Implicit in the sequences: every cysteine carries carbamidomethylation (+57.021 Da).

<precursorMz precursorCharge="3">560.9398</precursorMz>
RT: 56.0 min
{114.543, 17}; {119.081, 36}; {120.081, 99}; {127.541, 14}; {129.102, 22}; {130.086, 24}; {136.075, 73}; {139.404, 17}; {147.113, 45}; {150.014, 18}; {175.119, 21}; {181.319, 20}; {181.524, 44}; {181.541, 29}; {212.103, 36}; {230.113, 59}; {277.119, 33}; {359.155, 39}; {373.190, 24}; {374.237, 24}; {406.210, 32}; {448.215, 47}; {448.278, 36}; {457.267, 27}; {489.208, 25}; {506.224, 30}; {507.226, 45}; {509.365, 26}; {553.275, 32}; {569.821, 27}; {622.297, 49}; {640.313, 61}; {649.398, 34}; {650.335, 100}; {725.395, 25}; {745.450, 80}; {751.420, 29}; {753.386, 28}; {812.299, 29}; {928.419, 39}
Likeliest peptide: DRPPSSIYDPFAGMK
Estimated confidence: good
Mods: none; Calculated mass: 1679.7977 Da; Mass error: -0.1 ppm; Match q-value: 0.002; Taxon: Mus musculus
Peak labels: 147.113: y1 +K | 406.210: y4 +AGM | 650.335: y6 +PF | 928.419: y8 +YD | 553.275: b5 | 640.313: b6 +S | 753.386: b7 +I | 129.102: y1-H2O | 130.086: y1-NH3 | 622.297: b6-H2O | 725.395: a7 | 373.190: int(PFAG) | 120.081: immonium F | 136.075: immonium Y
Looks chimeric with: TQEFILNSPTVTSIK, 3+, precursor 559.97. Ions: 230.113: b2 | 359.155: b3 | 448.278: y4 | 506.224: b4 | 745.450: y7

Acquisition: Sample from Mus musculus. Recorded for this sample: material: liver extracellular matrix scaffold; genotype: wild type (Mfap2+/+ littermate); treatment: carbon tetrachloride (CCl4) injection; time: 8 weeks of CCl4; extract: decellularized insoluble matrix, in-solution digest. Cleavage enzyme: trypsin. The instrument in this experiment was LTQ Orbitrap Elite; ions were fragmented by HCD.